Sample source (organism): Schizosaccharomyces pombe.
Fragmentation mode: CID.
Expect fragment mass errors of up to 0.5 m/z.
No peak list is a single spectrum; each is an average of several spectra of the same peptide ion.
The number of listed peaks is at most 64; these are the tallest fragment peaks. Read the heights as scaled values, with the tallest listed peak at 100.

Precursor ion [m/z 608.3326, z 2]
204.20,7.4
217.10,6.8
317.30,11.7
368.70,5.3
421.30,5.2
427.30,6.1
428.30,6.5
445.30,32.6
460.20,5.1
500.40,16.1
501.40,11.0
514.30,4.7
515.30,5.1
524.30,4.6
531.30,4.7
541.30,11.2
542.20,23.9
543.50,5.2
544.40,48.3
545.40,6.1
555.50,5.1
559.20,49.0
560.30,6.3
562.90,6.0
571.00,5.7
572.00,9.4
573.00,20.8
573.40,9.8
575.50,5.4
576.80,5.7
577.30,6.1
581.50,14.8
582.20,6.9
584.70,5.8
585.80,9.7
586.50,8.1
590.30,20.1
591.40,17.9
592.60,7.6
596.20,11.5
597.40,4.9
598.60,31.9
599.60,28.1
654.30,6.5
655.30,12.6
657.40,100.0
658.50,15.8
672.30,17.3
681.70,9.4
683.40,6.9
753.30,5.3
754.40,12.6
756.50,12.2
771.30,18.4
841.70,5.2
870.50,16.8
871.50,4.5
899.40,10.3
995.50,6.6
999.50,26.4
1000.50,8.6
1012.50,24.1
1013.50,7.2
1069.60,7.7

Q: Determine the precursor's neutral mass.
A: 1214.651 Da, calculated as (m/z − 1.00728) × 2.

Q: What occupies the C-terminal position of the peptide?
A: Lysine, i.e. K.

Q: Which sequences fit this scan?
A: {"SEENVIVQLGK": "firm, 99%"}

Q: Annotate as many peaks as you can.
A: 204.20 [y2], 217.10 [b2], 317.30 [y3], 428.30 [y4-NH3], 445.30 [y4], 460.20 [b4], 500.40 [y9(2+)], 531.30 [a5], 542.20 [b5-NH3], 544.40 [y5], 545.40 [y5 M+1], 559.20 [b5], 560.30 [b5 M+1], 654.30 [b6-H2O], 655.30 [b6-NH3], 657.40 [y6], 658.50 [y6 M+1], 672.30 [b6], 753.30 [b7-H2O], 754.40 [b7-NH3], 756.50 [y7], 771.30 [b7], 870.50 [y8], 899.40 [b8], 995.50 [b9-NH3], 999.50 [y9], 1000.50 [y9 M+1], 1012.50 [b9], 1013.50 [b9 M+1], 1069.60 [b10]

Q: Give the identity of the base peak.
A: m/z 657.40 represents y6, namely the last 6 residues (IVQLGK), charge 1+.

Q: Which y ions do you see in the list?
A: y2, y3, y4, y5, y6, y7, y8 and y9.